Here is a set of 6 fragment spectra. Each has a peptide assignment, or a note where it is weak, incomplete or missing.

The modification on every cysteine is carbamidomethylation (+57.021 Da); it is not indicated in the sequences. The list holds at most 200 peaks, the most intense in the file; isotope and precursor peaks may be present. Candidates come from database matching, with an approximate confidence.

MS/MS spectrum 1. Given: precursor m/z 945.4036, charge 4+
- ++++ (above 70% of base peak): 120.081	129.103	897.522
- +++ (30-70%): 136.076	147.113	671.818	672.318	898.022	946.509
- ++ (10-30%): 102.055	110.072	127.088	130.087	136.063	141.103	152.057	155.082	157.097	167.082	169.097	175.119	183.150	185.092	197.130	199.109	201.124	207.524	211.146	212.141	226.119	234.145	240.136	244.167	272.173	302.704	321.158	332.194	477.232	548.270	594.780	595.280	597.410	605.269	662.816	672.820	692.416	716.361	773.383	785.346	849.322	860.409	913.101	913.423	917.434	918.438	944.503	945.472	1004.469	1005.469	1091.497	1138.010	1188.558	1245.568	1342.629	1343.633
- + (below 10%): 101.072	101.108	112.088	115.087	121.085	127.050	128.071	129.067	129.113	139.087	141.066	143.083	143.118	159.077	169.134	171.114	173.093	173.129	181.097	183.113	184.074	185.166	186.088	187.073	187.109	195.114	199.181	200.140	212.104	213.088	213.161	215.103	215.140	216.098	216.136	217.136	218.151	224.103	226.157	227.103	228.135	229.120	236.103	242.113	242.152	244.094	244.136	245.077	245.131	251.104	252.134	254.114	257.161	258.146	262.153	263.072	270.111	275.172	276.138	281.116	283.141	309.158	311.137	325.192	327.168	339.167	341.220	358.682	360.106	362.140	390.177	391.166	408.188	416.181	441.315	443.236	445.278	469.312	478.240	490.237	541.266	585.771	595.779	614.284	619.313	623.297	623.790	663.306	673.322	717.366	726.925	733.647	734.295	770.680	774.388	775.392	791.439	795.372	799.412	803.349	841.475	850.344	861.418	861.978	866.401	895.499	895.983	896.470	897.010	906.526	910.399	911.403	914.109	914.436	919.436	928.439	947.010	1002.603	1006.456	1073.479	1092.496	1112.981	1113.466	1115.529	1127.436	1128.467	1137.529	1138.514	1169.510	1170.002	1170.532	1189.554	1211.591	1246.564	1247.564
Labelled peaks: none made
Top candidate: no reliable match

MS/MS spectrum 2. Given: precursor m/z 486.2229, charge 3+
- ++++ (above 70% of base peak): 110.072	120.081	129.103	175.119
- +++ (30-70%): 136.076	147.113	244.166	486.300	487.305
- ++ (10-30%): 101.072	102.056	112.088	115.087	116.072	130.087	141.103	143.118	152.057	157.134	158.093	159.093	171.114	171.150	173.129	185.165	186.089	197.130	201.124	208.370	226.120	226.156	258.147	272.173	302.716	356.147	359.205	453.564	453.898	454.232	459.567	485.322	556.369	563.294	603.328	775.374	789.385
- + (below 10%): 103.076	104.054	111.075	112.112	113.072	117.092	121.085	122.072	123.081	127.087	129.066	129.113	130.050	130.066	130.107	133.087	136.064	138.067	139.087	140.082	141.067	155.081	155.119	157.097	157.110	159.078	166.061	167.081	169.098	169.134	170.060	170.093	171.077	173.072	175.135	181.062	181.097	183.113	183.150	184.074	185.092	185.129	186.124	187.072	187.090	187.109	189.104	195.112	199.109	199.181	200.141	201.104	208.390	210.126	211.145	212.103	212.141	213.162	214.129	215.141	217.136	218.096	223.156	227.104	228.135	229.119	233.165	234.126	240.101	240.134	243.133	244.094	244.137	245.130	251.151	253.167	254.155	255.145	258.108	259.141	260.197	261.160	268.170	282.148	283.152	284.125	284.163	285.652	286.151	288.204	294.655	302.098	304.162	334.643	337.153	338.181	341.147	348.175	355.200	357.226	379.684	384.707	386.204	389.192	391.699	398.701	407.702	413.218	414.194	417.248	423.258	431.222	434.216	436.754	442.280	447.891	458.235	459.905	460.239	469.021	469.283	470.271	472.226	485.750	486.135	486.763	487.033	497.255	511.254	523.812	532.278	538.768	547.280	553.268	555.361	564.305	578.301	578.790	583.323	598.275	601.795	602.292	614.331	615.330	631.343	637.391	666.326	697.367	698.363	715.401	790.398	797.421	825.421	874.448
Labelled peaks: none made
Top candidate: no reliable match

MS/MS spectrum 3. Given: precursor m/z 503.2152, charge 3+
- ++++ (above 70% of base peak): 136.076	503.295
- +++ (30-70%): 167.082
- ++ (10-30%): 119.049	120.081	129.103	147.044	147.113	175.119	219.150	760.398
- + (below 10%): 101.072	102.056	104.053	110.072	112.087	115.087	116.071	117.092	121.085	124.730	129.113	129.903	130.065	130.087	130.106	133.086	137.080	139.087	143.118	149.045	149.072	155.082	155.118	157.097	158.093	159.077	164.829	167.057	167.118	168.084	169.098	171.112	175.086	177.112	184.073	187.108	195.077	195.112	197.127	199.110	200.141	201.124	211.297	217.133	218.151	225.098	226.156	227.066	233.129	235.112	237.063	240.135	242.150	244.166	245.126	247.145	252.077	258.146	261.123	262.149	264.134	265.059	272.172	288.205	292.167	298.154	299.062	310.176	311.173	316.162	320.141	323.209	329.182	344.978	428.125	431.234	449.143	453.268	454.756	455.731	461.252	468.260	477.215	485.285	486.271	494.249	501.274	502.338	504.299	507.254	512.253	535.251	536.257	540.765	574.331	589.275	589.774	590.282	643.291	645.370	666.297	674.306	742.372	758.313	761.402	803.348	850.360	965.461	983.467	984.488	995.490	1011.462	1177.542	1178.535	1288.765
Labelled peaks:
m/z 147.113: y1
m/z 310.176: y2
m/z 643.291: y4
m/z 758.313: y5
m/z 983.467: y7
m/z 540.765: y8++
m/z 261.123: b2
m/z 428.125: b3
m/z 129.103: y1-H2O
m/z 130.087: y1-NH3
m/z 292.167: y2-H2O
m/z 965.461: y7-H2O
m/z 233.129: a2
m/z 323.209: int PPK
m/z 449.143: int DM[Oxidation]W
m/z 674.306: int PKDM[Oxidation]W
m/z 104.053: imm. M
m/z 136.076: imm. Y
m/z 137.080: imm. Y iso1
Top candidate: YPS[Phospho]PPKDM[Oxidation]WYK 98%

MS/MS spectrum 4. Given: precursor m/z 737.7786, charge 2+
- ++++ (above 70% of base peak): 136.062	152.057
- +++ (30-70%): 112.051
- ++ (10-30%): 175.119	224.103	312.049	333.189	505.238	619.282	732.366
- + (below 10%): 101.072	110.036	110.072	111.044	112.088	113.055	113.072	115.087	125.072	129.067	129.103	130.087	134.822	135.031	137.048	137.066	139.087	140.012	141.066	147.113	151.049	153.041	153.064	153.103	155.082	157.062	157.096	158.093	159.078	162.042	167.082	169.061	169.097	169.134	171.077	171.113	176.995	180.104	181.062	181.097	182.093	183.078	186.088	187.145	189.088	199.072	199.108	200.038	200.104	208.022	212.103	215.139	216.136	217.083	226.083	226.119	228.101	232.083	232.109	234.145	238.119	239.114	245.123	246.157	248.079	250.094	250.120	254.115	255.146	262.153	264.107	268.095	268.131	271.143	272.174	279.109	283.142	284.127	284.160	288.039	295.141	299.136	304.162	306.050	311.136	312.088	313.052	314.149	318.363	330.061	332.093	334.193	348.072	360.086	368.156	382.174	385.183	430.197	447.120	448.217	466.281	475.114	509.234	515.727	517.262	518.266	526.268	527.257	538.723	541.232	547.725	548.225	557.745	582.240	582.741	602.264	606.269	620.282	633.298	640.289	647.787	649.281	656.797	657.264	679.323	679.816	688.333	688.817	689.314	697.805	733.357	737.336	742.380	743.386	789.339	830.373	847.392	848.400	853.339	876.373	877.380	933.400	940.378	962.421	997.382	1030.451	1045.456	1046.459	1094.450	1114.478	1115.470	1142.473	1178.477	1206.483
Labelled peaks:
m/z 175.119: y1
m/z 262.153: y2
m/z 333.189: y3
m/z 448.217: y4
m/z 505.238: y5
m/z 619.282: y6
m/z 732.366: y7
m/z 847.392: y8
m/z 962.421: y9
m/z 199.108: b2
m/z 158.093: y1-NH3
m/z 245.123: y2-NH3
m/z 830.373: y8-NH3
m/z 1045.456: y10-CH4SO
m/z 1178.477: y11-H3PO4
m/z 181.097: b2-H2O
m/z 268.131: b3-H3PO4
m/z 171.113: a2
m/z 112.088: imm. R-NH3
m/z 334.193: y3 iso1
m/z 620.282: y6 iso1
m/z 848.400: y8 iso1
m/z 1046.459: y10-CH4SO iso1
Top candidate: TPS[Phospho]M[Oxidation]DDLNGDASR 85%; alternatively T[Phospho]PSM[Oxidation]DDLNGDASR 10%

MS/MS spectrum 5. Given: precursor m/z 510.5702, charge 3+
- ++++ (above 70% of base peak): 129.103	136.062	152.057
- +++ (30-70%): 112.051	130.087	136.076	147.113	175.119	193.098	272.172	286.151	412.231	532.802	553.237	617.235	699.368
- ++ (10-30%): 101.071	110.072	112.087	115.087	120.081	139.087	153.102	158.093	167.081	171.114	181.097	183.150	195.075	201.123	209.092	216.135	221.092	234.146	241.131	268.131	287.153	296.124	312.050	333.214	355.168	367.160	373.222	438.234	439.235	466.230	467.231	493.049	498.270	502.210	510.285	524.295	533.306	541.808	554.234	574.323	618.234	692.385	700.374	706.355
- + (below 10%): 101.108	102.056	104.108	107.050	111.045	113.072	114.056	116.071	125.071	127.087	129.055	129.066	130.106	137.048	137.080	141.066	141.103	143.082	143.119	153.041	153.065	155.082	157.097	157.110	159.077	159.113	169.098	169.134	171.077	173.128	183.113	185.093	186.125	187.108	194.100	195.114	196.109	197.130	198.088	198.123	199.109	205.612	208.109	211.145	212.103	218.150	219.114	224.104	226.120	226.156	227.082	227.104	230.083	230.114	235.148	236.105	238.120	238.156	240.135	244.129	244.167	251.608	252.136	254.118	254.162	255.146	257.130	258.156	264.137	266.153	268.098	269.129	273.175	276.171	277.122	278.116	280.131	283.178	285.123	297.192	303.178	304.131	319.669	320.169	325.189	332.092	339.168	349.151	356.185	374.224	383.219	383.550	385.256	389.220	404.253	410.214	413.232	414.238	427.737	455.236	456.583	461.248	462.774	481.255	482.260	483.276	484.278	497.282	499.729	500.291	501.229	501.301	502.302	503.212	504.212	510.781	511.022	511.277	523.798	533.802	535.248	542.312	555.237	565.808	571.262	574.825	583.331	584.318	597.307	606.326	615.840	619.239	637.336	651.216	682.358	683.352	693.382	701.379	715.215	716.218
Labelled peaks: none made
Top candidate: no peptide assigned

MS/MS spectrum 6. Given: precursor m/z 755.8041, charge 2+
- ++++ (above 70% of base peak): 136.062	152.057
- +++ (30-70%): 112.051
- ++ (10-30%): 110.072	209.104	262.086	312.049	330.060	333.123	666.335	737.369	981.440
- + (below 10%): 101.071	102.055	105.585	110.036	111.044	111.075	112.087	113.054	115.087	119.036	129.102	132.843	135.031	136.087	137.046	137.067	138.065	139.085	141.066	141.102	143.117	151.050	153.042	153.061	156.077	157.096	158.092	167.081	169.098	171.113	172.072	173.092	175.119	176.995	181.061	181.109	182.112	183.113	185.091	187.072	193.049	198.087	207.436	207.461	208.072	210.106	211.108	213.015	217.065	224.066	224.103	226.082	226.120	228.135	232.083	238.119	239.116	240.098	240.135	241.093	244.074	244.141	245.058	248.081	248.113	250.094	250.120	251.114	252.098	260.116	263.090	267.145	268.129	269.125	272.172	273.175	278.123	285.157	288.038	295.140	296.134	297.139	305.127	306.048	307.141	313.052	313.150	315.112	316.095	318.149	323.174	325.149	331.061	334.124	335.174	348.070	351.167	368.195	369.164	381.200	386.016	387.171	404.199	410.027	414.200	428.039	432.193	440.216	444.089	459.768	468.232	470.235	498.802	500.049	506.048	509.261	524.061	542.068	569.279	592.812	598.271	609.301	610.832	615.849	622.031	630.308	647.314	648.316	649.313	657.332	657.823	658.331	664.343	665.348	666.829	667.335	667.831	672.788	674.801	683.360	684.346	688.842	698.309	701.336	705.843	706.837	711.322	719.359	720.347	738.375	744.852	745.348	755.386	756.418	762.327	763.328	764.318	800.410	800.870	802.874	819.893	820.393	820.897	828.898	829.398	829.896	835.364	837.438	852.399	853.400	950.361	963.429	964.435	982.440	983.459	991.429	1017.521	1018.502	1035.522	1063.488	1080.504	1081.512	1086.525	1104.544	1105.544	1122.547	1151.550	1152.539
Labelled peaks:
m/z 175.119: y1
m/z 764.318: y6
m/z 262.086: b2
m/z 333.123: b3
m/z 432.193: b4
m/z 158.092: y1-NH3
m/z 244.141: y2-H3PO4
m/z 381.200: y3-H3PO4
m/z 468.232: y4-H3PO4
m/z 569.279: y5-H3PO4
m/z 666.335: y6-H3PO4
m/z 737.369: y7-H3PO4
m/z 852.399: y8-H3PO4
m/z 981.440: y9-H3PO4
m/z 1080.504: y10-H3PO4
m/z 1151.550: y11-H3PO4
m/z 198.087: b2-CH4SO
m/z 244.074: b2-H2O
m/z 245.058: b2-NH3
m/z 269.125: b3-CH4SO
m/z 315.112: b3-H2O
m/z 316.095: b3-NH3
m/z 368.195: b4-CH4SO
m/z 305.127: a3
m/z 404.199: a4
m/z 285.157: int NAV
m/z 414.200: int NAVE
m/z 102.055: imm. E
m/z 110.072: imm. H
m/z 112.087: imm. R-NH3
m/z 111.075: imm. H iso1
m/z 263.090: b2 iso1
m/z 334.124: b3 iso1
m/z 667.335: y6-H3PO4 iso1
m/z 738.375: y7-H3PO4 iso1
m/z 853.400: y8-H3PO4 iso1
m/z 982.440: y9-H3PO4 iso1
m/z 983.459: y9-H3PO4 iso2
m/z 1081.512: y10-H3PO4 iso1
m/z 1152.539: y11-H3PO4 iso1
Top candidate: M[Oxidation]NAVEDAPTSHS[Phospho]R 90%; alternatively M[Oxidation]NAVEDAPTS[Phospho]HSR 5%

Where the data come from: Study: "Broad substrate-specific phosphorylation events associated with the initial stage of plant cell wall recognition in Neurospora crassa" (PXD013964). The biological material was derived from Neurospora crassa. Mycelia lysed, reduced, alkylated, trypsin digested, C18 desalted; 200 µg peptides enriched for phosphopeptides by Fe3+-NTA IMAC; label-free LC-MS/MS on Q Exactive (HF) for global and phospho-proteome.